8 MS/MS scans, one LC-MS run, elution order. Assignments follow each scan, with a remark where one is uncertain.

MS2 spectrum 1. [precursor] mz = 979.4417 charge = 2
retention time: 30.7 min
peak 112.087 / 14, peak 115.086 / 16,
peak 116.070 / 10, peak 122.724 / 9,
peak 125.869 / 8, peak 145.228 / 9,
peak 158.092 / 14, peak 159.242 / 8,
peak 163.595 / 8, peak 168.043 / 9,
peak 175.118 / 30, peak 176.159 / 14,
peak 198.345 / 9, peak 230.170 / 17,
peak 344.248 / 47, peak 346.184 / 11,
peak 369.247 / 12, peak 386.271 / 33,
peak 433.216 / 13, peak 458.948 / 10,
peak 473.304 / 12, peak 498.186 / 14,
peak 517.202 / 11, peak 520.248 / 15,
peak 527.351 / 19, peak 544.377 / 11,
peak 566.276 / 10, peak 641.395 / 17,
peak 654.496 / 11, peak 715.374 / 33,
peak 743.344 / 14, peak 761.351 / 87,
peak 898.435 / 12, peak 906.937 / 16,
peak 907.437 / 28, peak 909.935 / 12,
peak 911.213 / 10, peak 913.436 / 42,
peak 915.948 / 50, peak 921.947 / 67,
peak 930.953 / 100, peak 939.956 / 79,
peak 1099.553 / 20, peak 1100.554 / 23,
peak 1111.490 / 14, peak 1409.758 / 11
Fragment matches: 112.087 -> imm(R-NH3); 158.092 -> y1-NH3; 175.118 -> y1; 230.170 -> cleaved tag; 346.184 -> y4; 386.271 -> b1; 433.216 -> y5; 473.304 -> b2; 520.248 -> y6; 544.377 -> a3; 715.374 -> b4-NH3; 743.344 -> y9-H2O; 761.351 -> y9; 1099.553 -> b9-H3PO4; 1100.554 -> b9-H3PO4 13C
Matches:
#1 [TMT6plex]-RSVC[Carbamidomethyl]PGGSS[Phospho]PGSSSGGGR [strong]
Modifications: a TMT 6/10/11-plex tag on the N-terminus, carbamidomethylation on C4 and phosphorylation on S9
Monoisotopic mass: 1956.8676 Da
Bond coverage: 7 of 17
Order not fixed by the main ion series: V3-S9, P10-S12

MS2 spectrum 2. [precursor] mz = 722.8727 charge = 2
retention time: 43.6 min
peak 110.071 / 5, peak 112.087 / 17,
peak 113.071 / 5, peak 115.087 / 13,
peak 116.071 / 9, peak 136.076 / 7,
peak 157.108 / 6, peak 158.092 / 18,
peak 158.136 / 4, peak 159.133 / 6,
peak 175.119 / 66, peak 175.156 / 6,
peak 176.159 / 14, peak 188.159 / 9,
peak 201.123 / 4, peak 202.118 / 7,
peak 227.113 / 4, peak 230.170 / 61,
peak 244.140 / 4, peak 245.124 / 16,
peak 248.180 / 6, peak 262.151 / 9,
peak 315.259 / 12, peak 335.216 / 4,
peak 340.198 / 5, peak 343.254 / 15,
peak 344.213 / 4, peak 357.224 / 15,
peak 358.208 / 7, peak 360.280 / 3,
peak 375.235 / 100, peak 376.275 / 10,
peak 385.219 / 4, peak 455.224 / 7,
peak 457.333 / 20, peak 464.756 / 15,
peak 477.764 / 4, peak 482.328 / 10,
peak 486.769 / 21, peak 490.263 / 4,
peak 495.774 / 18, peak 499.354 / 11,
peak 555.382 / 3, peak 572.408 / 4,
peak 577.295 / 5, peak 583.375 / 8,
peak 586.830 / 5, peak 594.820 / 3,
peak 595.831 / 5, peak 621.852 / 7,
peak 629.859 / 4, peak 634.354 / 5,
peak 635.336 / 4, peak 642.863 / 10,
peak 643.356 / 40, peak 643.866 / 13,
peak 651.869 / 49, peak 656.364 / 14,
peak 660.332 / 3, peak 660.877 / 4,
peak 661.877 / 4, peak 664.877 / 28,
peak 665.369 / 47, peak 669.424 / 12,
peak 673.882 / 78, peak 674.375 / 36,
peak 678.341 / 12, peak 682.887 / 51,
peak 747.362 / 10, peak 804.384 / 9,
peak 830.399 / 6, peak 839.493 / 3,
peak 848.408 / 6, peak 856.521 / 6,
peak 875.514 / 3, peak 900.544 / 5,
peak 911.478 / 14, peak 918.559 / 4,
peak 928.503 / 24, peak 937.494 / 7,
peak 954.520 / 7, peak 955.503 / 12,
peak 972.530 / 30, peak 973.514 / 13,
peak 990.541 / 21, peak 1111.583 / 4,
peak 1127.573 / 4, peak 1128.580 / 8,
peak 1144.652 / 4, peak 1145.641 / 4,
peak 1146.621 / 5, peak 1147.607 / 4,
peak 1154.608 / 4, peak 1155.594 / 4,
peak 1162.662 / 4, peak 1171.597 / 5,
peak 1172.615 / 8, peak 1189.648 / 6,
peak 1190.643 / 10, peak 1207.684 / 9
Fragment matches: 112.087 -> imm(R-NH3); 157.108 -> y1-H2O; 158.092 -> y1-NH3; 175.119 -> y1; 230.170 -> cleaved tag; 244.140 -> y2-H2O; 245.124 -> y2-NH3; 262.151 -> y2; 315.259 -> a1; 343.254 -> b1; 357.224 -> y3-H2O; 358.208 -> y3-NH3; 375.235 -> y3; 482.328 -> b2-NH3; 486.769 -> b7-H3PO4(2+); 490.263 -> y4; 499.354 -> b2; 572.408 -> a3; 577.295 -> y5; 583.375 -> b3-NH3; 586.830 -> b9-H3PO4(2+); 660.332 -> y6-H2O; 669.424 -> b4-H3PO4; 673.882 -> precursor-H3PO4(2+); 678.341 -> y6; 747.362 -> y7-H3PO4; 848.408 -> y8-H3PO4; 972.530 -> b7-H3PO4
Matches:
#1 [TMT6plex]-LRTS[Phospho]TSDLSR [strong]
Modifications: a TMT 6/10/11-plex tag on the N-terminus and phosphorylation on S4
Monoisotopic mass: 1443.7286 Da
Bond coverage: 8 of 9
Order not fixed by the main ion series: T3-S4

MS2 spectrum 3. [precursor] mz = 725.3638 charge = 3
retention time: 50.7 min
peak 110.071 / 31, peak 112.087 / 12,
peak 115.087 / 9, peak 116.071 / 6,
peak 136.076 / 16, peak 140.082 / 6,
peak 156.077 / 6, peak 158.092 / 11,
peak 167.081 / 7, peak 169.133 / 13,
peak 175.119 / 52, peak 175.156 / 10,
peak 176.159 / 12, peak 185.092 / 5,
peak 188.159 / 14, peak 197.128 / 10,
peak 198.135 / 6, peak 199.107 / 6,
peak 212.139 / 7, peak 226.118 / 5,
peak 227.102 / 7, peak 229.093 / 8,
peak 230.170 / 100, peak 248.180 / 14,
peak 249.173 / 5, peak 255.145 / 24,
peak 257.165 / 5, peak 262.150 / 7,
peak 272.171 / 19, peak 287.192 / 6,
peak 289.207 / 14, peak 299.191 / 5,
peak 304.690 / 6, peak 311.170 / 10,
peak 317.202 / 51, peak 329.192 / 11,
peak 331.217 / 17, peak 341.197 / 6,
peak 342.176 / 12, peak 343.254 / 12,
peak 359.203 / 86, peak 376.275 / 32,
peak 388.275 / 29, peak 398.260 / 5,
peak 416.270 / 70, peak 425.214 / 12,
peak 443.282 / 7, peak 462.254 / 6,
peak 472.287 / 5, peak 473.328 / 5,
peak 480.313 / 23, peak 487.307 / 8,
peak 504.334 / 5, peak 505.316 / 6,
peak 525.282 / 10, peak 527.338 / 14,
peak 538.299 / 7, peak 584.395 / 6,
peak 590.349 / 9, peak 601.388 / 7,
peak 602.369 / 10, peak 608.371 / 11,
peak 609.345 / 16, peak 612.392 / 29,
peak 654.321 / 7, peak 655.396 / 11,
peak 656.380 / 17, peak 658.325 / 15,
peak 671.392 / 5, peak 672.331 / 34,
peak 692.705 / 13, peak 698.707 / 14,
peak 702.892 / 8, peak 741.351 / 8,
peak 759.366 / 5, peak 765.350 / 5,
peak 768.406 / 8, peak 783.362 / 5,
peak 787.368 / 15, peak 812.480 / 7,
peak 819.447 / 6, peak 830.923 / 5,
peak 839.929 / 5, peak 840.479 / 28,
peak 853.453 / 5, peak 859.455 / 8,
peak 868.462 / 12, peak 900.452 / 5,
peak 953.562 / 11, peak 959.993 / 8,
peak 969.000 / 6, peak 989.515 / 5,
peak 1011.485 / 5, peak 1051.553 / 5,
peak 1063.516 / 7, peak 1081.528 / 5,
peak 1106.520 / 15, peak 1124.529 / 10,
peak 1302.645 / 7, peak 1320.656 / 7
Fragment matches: 112.087 -> imm(R-NH3); 158.092 -> y1-NH3; 175.119 -> y1; 230.170 -> cleaved tag; 255.145 -> y2-NH3; 272.171 -> y2; 289.207 -> a1; 311.170 -> internal PVN; 317.202 -> b1; 341.197 -> y3-H2O; 342.176 -> y3-NH3; 359.203 -> y3; 388.275 -> a2; 398.260 -> b2-H2O; 416.270 -> b2; 425.214 -> internal PVNN; 538.299 -> internal PVNNL; 584.395 -> a4; 612.392 -> b4; 654.321 -> y6-H2O; 672.331 -> y6; 692.705 -> precursor-H3PO4(3+); 702.892 -> b11-H3PO4(2+); 741.351 -> y7-H3PO4; 812.480 -> a6; 830.923 -> y15-H3PO4(2+); 840.479 -> b6; 859.455 -> b14-H3PO4(2+); 953.562 -> b7
Matches:
#1 [TMT6plex]-SVPVNNLPERS[Phospho]PTDSPR [very strong]
Modifications: a TMT 6/10/11-plex tag on the N-terminus and phosphorylation on S11
Monoisotopic mass: 2173.0732 Da
Bond coverage: 9 of 16
Order not fixed by the main ion series: P3-V4, P8-S11, P12-D14

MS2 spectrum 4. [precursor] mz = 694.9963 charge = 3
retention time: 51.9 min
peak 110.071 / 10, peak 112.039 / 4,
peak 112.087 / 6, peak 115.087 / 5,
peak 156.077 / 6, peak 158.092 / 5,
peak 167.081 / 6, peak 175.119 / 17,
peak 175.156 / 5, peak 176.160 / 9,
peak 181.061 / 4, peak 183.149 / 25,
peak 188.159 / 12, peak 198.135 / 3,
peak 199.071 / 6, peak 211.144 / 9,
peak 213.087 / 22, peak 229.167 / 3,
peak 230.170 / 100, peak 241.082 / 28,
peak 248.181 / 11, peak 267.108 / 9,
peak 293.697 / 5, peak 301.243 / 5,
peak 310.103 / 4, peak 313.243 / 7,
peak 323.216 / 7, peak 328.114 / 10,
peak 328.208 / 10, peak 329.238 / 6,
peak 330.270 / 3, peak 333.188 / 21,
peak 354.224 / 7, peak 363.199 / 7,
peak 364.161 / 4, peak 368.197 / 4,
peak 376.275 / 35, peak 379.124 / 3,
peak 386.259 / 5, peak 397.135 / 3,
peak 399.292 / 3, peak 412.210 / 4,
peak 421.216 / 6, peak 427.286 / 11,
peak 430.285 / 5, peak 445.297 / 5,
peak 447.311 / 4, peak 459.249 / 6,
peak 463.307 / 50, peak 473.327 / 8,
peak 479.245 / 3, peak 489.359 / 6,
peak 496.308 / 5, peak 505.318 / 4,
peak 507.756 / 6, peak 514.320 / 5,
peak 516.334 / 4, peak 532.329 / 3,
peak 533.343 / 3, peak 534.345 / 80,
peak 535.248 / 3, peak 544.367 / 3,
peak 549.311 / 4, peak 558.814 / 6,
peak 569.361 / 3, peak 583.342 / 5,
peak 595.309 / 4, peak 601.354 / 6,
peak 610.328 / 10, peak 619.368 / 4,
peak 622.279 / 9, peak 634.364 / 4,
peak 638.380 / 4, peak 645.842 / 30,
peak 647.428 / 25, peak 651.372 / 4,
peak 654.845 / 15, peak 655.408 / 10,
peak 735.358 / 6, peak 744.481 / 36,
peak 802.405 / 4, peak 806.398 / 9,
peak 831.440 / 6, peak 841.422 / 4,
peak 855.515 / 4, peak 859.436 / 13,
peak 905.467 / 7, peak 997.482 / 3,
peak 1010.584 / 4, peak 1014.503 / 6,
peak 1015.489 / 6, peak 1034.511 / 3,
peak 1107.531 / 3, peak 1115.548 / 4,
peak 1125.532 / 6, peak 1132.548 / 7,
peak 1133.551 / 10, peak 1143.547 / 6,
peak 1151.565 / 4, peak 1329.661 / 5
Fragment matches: 230.170 -> cleaved tag; 241.082 -> b2-H3PO4; 328.114 -> b3-H3PO4; 376.275 -> y1; 445.297 -> y2-H2O; 463.307 -> y2; 514.320 -> internal SSK[TMT6plex]-H2O; 516.334 -> y3-H2O; 532.329 -> internal SSK[TMT6plex]; 534.345 -> y3; 647.428 -> y4; 744.481 -> y5; 855.515 -> y6-NH3; 859.436 -> b6-H3PO4
Matches:
#1 [Acetyl]-S[Phospho]ESSSK[TMT6plex]SS[Phospho]QPLASK[TMT6plex] [very weak]
#2 [Acetyl]-S[Phospho]ESSSK[TMT6plex]S[Phospho]SQPLASK[TMT6plex] [very weak]
#3 [Acetyl]-SES[Phospho]SSK[TMT6plex]SS[Phospho]QPLASK[TMT6plex] [very weak]
#4 [Acetyl]-SESS[Phospho]SK[TMT6plex]SS[Phospho]QPLASK[TMT6plex] [very weak]
Positional isomers that this scan does not fully resolve.

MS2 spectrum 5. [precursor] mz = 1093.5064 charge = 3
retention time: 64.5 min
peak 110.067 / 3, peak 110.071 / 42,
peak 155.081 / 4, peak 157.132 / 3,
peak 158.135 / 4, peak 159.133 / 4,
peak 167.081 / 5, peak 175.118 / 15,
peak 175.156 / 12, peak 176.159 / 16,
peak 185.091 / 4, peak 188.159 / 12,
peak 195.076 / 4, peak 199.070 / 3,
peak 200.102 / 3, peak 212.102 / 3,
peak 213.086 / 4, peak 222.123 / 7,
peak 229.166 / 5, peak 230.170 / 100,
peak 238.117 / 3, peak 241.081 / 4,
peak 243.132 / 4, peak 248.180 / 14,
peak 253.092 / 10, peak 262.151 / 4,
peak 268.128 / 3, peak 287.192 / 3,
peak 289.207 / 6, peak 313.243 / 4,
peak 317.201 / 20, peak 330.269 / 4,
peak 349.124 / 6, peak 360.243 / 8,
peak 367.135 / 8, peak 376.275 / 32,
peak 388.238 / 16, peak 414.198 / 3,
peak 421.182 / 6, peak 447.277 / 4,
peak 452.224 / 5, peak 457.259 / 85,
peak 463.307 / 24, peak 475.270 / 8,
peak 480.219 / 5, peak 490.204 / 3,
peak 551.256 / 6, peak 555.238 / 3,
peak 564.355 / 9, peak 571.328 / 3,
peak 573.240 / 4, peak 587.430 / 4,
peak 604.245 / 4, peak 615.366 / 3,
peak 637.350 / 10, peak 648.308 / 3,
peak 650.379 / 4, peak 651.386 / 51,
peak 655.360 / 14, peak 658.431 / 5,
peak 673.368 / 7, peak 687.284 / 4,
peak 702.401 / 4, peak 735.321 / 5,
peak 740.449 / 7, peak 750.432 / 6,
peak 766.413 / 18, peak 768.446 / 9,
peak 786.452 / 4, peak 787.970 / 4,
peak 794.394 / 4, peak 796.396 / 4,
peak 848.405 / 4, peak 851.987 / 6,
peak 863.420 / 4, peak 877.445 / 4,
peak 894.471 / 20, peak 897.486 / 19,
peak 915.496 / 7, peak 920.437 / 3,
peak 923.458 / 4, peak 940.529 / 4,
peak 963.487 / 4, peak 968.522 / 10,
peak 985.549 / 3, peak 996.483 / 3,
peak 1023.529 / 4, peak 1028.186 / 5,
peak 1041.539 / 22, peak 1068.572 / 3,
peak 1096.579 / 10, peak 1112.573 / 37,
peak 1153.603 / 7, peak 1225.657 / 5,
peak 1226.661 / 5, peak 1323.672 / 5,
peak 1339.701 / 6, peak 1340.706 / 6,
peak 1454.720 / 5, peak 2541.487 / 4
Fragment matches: 110.071 -> imm(H); 200.102 -> internal AQ; 230.170 -> cleaved tag; 243.132 -> internal IE; 253.092 -> internal HD; 289.207 -> a1; 317.201 -> b1; 360.243 -> a2; 367.135 -> internal HDN; 376.275 -> y1; 388.238 -> b2; 414.198 -> internal DNIA; 421.182 -> internal PAHD; 457.259 -> b3-H3PO4; 463.307 -> y2; 480.219 -> internal HDNI; 555.238 -> b3; 564.355 -> y3; 648.308 -> internal PAHDNI; 651.386 -> y4; 655.360 -> b5-H3PO4; 735.321 -> b5-H2O; 766.413 -> y5; 768.446 -> b6-H3PO4; 796.396 -> y12(2+); 848.405 -> b6-H2O; 877.445 -> y6-NH3; 894.471 -> y6; 897.486 -> b7-H3PO4; 968.522 -> b8-H3PO4; 1023.529 -> y7-H2O; 1041.539 -> y7; 1096.579 -> b9-H3PO4; 1112.573 -> y8; 1153.603 -> b10-H3PO4; 1225.657 -> y9; 1226.661 -> y9 13C; 1339.701 -> y10; 1340.706 -> y10 13C; 1454.720 -> y11
Matches:
#1 [TMT6plex]-SAS[Phospho]PTIEAQGTS[Phospho]PAHDNIAFQDSTSK[TMT6plex] [moderate]
#2 [TMT6plex]-SAS[Phospho]PTIEAQGT[Phospho]SPAHDNIAFQDSTSK[TMT6plex] [very weak]
Positional isomers that this scan does not fully resolve.

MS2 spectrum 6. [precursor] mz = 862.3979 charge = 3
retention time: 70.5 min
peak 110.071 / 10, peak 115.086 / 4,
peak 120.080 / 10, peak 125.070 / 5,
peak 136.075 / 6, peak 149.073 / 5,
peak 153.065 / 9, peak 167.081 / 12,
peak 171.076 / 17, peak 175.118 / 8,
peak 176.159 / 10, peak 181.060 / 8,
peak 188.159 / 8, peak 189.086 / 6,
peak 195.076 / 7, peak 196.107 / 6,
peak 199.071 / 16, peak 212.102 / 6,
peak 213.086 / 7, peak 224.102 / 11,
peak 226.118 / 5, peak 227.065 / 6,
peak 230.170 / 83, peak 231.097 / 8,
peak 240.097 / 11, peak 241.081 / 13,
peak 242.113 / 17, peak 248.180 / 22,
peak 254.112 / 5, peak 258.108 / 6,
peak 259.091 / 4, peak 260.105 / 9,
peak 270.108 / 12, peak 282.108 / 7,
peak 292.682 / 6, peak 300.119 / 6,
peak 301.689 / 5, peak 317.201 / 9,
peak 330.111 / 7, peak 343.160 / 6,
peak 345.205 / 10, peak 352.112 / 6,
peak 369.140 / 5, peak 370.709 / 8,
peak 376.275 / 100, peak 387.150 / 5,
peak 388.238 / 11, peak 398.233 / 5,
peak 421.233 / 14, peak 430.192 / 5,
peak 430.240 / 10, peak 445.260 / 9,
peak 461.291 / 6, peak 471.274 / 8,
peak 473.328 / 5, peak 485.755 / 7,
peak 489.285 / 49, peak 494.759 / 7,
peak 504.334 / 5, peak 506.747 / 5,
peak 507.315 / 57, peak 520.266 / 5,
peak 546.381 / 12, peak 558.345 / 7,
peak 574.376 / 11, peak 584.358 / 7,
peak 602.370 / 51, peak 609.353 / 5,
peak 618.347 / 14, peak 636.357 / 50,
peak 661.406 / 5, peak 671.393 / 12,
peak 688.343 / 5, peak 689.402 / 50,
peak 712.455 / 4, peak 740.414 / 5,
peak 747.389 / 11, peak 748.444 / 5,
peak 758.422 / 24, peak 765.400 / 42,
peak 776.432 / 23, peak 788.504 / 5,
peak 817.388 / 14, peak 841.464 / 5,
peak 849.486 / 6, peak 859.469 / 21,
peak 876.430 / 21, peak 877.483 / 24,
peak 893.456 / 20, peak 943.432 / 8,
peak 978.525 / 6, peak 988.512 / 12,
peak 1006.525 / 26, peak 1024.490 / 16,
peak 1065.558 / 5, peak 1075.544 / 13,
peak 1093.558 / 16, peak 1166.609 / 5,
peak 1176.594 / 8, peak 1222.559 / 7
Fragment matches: 171.076 -> internal ST-H2O; 189.086 -> internal ST; 213.086 -> internal TE-H2O; 230.170 -> cleaved tag; 231.097 -> internal TE; 240.097 -> internal QE-H2O; 241.081 -> internal EE-H2O; 258.108 -> internal QE; 259.091 -> internal EE; 260.105 -> internal MQ; 317.201 -> b1; 369.140 -> internal QEE-H2O; 376.275 -> y1; 387.150 -> internal QEE; 388.238 -> b2; 461.291 -> a3; 471.274 -> b3-H2O; 489.285 -> b3; 507.315 -> y2; 574.376 -> a4; 584.358 -> b4-H2O; 602.370 -> b4; 618.347 -> y3-H2O; 636.357 -> y3; 661.406 -> a5; 671.393 -> b5-H2O; 689.402 -> b5; 747.389 -> y4-H2O; 748.444 -> a6; 758.422 -> b6-H2O; 765.400 -> y4; 776.432 -> b6; 849.486 -> a7; 859.469 -> b7-H2O; 876.430 -> y5-NH3; 877.483 -> b7; 893.456 -> y5; 978.525 -> a8; 988.512 -> b8-H2O; 1006.525 -> b8; 1024.490 -> y6; 1065.558 -> a9; 1075.544 -> b9-H2O; 1093.558 -> b9; 1176.594 -> b10-H2O; 1222.559 -> y8-H3PO4
Matches:
#1 [TMT6plex]-SATLSSTESTAS[Phospho]EMQEEMK[TMT6plex] [strong]
#2 [TMT6plex]-SATLSSTEST[Phospho]ASEMQEEMK[TMT6plex] [very weak]
Positional isomers that this scan does not fully resolve.
Modifications: a TMT 6/10/11-plex tag on the N-terminus, phosphorylation on S12 and a TMT 6/10/11-plex tag on K19
Monoisotopic mass: 2584.1691 Da
Bond coverage: 15 of 18
Order not fixed by the main ion series: T10-E13

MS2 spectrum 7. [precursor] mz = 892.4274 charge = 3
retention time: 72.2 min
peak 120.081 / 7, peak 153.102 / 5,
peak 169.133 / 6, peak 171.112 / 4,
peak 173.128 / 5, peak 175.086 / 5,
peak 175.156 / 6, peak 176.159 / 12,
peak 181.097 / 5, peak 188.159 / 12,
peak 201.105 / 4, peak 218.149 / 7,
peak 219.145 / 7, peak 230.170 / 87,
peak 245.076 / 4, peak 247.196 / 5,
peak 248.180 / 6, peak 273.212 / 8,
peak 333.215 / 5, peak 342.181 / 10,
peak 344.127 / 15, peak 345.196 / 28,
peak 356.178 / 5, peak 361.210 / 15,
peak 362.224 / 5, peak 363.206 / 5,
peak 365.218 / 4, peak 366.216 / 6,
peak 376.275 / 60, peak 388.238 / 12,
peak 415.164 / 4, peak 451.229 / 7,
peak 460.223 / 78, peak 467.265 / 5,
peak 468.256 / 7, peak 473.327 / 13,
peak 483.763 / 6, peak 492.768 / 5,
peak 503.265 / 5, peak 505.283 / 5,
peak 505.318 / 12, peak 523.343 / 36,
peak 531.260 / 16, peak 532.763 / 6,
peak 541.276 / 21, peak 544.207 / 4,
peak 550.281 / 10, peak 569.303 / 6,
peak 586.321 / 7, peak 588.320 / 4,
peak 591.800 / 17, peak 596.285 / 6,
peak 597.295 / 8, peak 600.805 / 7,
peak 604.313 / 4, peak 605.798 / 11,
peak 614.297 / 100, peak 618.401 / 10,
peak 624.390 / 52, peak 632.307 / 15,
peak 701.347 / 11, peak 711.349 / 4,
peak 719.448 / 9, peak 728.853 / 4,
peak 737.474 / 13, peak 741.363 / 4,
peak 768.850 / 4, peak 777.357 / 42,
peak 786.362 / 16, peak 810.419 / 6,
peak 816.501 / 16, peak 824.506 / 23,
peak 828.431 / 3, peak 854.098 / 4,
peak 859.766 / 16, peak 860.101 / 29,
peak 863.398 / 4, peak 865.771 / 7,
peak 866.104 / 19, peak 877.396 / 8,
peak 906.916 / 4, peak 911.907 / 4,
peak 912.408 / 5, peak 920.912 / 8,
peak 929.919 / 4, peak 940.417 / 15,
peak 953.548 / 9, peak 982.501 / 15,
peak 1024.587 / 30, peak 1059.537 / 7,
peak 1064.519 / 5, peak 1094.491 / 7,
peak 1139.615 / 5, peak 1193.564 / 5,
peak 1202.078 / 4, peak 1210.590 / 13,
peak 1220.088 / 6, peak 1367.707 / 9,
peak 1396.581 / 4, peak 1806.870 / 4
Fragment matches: 120.081 -> imm(F); 230.170 -> cleaved tag; 245.076 -> internal DE; 344.127 -> internal PMD; 345.196 -> b1; 376.275 -> y1; 415.164 -> internal PMDA; 460.223 -> b2; 468.256 -> internal PVRD; 483.763 -> b7-H3PO4(2+); 503.265 -> a3; 523.343 -> y2; 531.260 -> b3; 541.276 -> b8-H3PO4(2+); 544.207 -> internal PMDAE; 597.295 -> internal PVRDE; 605.798 -> b9-H3PO4(2+); 614.297 -> b4-H3PO4; 624.390 -> y3; 711.349 -> b5-H3PO4; 737.474 -> y4; 777.357 -> b12-H3PO4(2+); 810.419 -> b6-H3PO4; 824.506 -> y5; 859.766 -> precursor-H3PO4(3+); 860.101 -> precursor-H3PO4(3+) 13C; 877.396 -> b14-H3PO4(2+); 920.912 -> b15-H3PO4(2+); 953.548 -> y6; 982.501 -> y15(2+); 1024.587 -> y7; 1059.537 -> y17-H3PO4(2+); 1139.615 -> y8; 1210.590 -> b9-H3PO4; 1367.707 -> y10
Matches:
#1 [TMT6plex]-DDAT[Phospho]PVRDEPMDAESITFK[TMT6plex] [very strong]
Modifications: a TMT 6/10/11-plex tag on the N-terminus, phosphorylation on T4 and a TMT 6/10/11-plex tag on K19
Monoisotopic mass: 2674.2603 Da
Bond coverage: 13 of 18
Order not fixed by the main ion series: P5-E9, P10-M11

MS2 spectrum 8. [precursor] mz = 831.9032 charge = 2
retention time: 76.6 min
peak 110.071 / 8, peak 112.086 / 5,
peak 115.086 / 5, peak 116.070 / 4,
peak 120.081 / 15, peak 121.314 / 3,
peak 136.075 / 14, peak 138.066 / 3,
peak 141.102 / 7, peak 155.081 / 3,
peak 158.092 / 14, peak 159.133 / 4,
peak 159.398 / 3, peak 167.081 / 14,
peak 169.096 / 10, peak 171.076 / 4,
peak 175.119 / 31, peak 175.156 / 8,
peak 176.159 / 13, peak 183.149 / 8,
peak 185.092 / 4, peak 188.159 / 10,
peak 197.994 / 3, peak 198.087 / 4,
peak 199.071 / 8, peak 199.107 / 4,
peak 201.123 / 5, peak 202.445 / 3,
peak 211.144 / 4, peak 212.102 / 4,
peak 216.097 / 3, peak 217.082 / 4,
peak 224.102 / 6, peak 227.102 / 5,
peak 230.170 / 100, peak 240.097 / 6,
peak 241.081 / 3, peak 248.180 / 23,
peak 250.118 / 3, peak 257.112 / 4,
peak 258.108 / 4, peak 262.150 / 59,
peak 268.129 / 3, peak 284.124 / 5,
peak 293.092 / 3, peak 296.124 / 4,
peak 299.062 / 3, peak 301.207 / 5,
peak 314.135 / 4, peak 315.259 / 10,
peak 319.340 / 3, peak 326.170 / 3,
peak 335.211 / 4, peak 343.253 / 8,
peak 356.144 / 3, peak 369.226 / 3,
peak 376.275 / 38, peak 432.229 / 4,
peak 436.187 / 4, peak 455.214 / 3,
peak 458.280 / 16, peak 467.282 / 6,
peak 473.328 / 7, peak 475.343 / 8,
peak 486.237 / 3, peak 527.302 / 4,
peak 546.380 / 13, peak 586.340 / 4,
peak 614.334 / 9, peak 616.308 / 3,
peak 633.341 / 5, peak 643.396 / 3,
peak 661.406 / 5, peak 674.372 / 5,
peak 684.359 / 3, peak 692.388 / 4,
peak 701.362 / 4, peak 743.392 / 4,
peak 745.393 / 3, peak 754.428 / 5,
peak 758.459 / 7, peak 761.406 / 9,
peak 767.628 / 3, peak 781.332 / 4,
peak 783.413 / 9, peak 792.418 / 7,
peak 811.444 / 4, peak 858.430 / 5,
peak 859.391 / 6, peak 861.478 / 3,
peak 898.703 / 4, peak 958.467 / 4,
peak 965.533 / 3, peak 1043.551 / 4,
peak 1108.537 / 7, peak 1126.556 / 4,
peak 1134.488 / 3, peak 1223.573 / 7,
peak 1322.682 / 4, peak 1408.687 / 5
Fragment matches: 112.086 -> imm(R-NH3); 120.081 -> imm(F); 158.092 -> y1-NH3; 175.119 -> y1; 230.170 -> cleaved tag; 262.150 -> y2; 315.259 -> a1; 343.253 -> b1; 458.280 -> b2; 527.302 -> b3-H3PO4; 674.372 -> b4-H3PO4; 761.406 -> b5-H3PO4
Matches:
#1 [TMT6plex]-IDS[Phospho]FSVQSLDSR [moderate]
#2 [TMT6plex]-IDSFS[Phospho]VQSLDSR [very weak]
Positional isomers that this scan does not fully resolve.

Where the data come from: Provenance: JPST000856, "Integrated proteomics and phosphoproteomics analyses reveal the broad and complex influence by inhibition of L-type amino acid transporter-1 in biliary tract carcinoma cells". Sample source (organism): Homo sapiens. Sample details: strain: KKU-213; material: biliary tract cancer cells; extract: IMAC phosphopeptide enrichment. The protein sample was treated with trypsin for digestion. Acquisition instrument: Q Exactive.